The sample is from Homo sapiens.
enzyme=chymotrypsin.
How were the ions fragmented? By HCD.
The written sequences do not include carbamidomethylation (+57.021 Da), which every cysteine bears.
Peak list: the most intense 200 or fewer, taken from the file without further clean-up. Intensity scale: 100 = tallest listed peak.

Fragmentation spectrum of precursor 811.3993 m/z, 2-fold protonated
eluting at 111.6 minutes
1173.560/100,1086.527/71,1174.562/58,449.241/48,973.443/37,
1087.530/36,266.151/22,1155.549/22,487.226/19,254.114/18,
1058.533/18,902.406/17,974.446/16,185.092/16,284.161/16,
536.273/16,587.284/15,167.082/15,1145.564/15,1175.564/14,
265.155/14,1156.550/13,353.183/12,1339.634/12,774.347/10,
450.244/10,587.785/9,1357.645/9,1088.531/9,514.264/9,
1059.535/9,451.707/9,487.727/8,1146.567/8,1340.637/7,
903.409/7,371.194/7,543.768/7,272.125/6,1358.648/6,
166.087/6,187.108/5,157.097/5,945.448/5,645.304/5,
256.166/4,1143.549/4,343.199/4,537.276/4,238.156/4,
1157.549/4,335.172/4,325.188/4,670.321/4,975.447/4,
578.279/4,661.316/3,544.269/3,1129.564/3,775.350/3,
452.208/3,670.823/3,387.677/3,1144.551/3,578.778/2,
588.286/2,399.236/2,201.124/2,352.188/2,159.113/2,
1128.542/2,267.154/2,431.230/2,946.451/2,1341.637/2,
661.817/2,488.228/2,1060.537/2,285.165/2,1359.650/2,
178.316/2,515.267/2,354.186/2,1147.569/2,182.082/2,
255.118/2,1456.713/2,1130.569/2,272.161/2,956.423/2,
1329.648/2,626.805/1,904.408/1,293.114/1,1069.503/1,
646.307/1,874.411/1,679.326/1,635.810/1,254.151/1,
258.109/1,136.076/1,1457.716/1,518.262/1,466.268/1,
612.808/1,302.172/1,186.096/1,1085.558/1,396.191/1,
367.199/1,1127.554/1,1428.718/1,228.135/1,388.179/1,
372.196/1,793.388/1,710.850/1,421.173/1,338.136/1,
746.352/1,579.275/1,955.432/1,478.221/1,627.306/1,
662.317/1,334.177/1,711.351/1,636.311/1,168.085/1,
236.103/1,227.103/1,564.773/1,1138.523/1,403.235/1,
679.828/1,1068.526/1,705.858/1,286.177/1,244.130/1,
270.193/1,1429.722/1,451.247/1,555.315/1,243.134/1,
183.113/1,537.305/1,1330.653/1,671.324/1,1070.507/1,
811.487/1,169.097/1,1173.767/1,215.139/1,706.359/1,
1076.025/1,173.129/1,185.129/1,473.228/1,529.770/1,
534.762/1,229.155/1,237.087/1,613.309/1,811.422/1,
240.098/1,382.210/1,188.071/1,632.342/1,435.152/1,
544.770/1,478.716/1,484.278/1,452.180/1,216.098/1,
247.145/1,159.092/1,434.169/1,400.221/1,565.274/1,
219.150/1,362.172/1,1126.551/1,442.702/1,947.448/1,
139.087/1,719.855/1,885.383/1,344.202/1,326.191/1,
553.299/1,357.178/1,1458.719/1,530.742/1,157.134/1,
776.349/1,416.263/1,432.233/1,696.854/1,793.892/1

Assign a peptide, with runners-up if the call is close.
RLEDMEQALSPSVF
ID confidence: confident, 99%

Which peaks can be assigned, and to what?
157.10 [internal SP-CO], 157.13 [internal AL-CO], 159.11 [internal SV-CO], 166.09 [y1], 167.08 [internal SP-H2O], 168.09 [internal SP-H2O 13C], 169.10 [internal SV-H2O], 173.13 [internal LS-CO], 183.11 [internal LS-H2O], 185.09 [internal SP], 185.13 [internal AL], 186.10 [internal SP 13C], 187.11 [internal SV], 201.12 [internal LS], 215.14 [internal LE-CO], 240.10 [internal EQ-H2O], 243.13 [internal LE], 247.15 [y2-H2O], 254.11 [internal SPS-H2O], 254.15 [internal ALS-H2O], 255.12 [internal SPS-H2O 13C], 258.11 [internal EQ], 265.16 [y2], 266.15 [internal PSV-H2O], 267.15 [internal PSV-H2O 13C], 270.19 [b2], 272.13 [internal SPS], 272.16 [internal ALS], 284.16 [internal PSV], 285.17 [internal PSV 13C], 334.18 [y3-H2O], 352.19 [y3], 371.19 [internal SPSV], 372.20 [internal SPSV 13C], 382.21 [b3-NH3], 399.24 [b3], 400.22 [internal QALS], 431.23 [y4-H2O], 432.23 [y4-H2O 13C], 442.70 [b7-H2O^2], 449.24 [y4], 450.24 [y4 13C], 451.25 [y4 13C2], 451.71 [b7^2], 452.21 [b7^2 13C], 478.22 [b8-H2O^2], 478.72 [b8-NH3^2], 487.23 [b8^2], 487.73 [b8^2 13C], 488.23 [b8^2 13C2], 514.26 [b4], 515.27 [b4 13C], 518.26 [y5-H2O], 534.76 [b9-H2O^2], 536.27 [y5], 537.28 [y5 13C], 543.77 [b9^2], 544.27 [b9^2 13C], 544.77 [b9^2 13C2], 578.28 [b10-H2O^2], 578.78 [b10-H2O^2 13C], 579.28 [b10-H2O^2 13C2], 587.28 [b10^2], 587.79 [b10^2 13C], 588.29 [b10^2 13C2], 626.81 [b11-H2O^2], 627.31 [b11-H2O^2 13C], 635.81 [b11^2], 636.31 [b11^2 13C], 645.30 [b5], 646.31 [b5 13C], 670.32 [b12-H2O^2], 670.82 [b12-H2O^2 13C], 671.32 [b12-H2O^2 13C2], 679.33 [b12^2], 679.83 [b12^2 13C], 719.86 [b13-H2O^2], 746.35 [a6], 774.35 [b6], 775.35 [b6 13C], 776.35 [b6 13C2], 874.41 [a7], 885.38 [b7-NH3], 902.41 [b7], 903.41 [b7 13C], 904.41 [b7 13C2], 945.45 [a8], 946.45 [a8 13C], 947.45 [a8 13C2], 955.43 [b8-H2O], 956.42 [b8-NH3], 973.44 [b8], 974.45 [b8 13C], 975.45 [b8 13C2], 1058.53 [a9], 1059.54 [a9 13C], 1060.54 [a9 13C2], 1068.53 [b9-H2O], 1069.50 [b9-NH3], 1070.51 [b9-NH3 13C], 1086.53 [b9], 1087.53 [b9 13C], 1088.53 [b9 13C2], 1145.56 [a10], 1146.57 [a10 13C], 1147.57 [a10 13C2], 1155.55 [b10-H2O], 1156.55 [b10-H2O 13C], 1157.55 [b10-H2O 13C2], 1173.56 [b10], 1174.56 [b10 13C], 1175.56 [b10 13C2], 1329.65 [a12], 1330.65 [a12 13C], 1339.63 [b12-H2O], 1340.64 [b12-H2O 13C], 1341.64 [b12-H2O 13C2], 1357.65 [b12], 1358.65 [b12 13C], 1359.65 [b12 13C2], 1428.72 [a13], 1429.72 [a13 13C], 1456.71 [b13], 1457.72 [b13 13C], 1458.72 [b13 13C2]

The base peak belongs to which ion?
That's b10 at m/z 1173.560, in other words the first 10 residues (RLEDMEQALS), charge 1+.

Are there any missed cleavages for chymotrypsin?
2, located after L2 and L9.

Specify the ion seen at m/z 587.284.
The m/z 587.284 peak is b10^2, meaning the first 10 residues (RLEDMEQALS), charge 2+.

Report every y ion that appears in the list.
y1, y2, y3, y4 and y5.